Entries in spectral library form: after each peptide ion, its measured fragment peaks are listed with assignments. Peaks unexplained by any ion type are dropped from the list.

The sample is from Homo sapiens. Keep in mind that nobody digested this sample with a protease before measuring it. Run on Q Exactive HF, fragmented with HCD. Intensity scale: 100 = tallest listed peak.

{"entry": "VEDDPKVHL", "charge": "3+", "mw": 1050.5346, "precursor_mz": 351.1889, "mz_array": [84.0821, 86.0978, 102.0563, 110.0726, 132.1032, 201.1252, 229.1203, 269.1633, 297.1947, 368.2328, 496.3286], "intensity_array": [12, 64, 16, 18, 22, 40, 27, 24, 100, 11, 17], "assignment": ["imm. K-NH3", "imm. L/I", "imm. E", "imm. H", "y1", "a2", "b2", "y2", "y5^2", "y3", "y4"]}
Confidence: very strong

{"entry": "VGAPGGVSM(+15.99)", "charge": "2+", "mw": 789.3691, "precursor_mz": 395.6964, "mz_array": [60.0457, 70.0664, 72.0821, 102.0563, 129.1035, 141.1037, 155.0830, 157.0986, 166.0548, 169.0988, 189.0887, 212.1048, 228.1363, 235.0767, 253.0876, 311.1741, 398.2074, 411.2386, 439.2341, 563.2547], "intensity_array": [12, 39, 93, 12, 28, 7, 10, 88, 100, 7, 32, 27, 19, 19, 93, 48, 9, 7, 16, 21], "assignment": ["imm. S", "imm. P", "imm. V", "y1-CH4SO", "a2", "internal-AP-CO", "internal-PG", "b2", "y1", "internal-AP", "y2-CH4SO", "internal-PGG", "b3", "y2-H2O", "y2", "internal-PGGV", "internal-PGGVS", "a6", "b6", "y6"]}
Confidence: very strong

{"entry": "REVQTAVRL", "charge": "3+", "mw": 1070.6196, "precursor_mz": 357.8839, "mz_array": [84.0457, 86.0977, 101.0722, 102.0562, 132.1032, 286.1534, 288.2053, 385.2227, 387.2745, 458.3119, 513.2822, 559.3613], "intensity_array": [29, 100, 11, 4, 15, 31, 9, 21, 20, 17, 7, 11], "assignment": ["imm. E-H2O", "imm. L/I", "imm. Q", "imm. E", "y1", "b2", "y2", "b3", "y3", "y4", "b4", "y5"]}
Confidence: very strong

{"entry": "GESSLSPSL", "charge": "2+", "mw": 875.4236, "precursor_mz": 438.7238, "mz_array": [70.0664, 84.0457, 86.0978, 102.0563, 132.1032, 157.0987, 159.0779, 185.0938, 187.0730, 201.1250, 219.1360, 316.1896, 343.1278, 403.2223], "intensity_array": [80, 9, 100, 16, 61, 23, 60, 38, 56, 19, 28, 57, 9, 17], "assignment": ["imm. P", "imm. E-H2O", "imm. L/I", "imm. E", "y1", "internal-SP-CO", "a2", "internal-SP", "b2", "y2-H2O", "y2", "y3", "b4-H2O", "y4"]}
Confidence: strong
Runners-up: LSGSESPSL (very weak)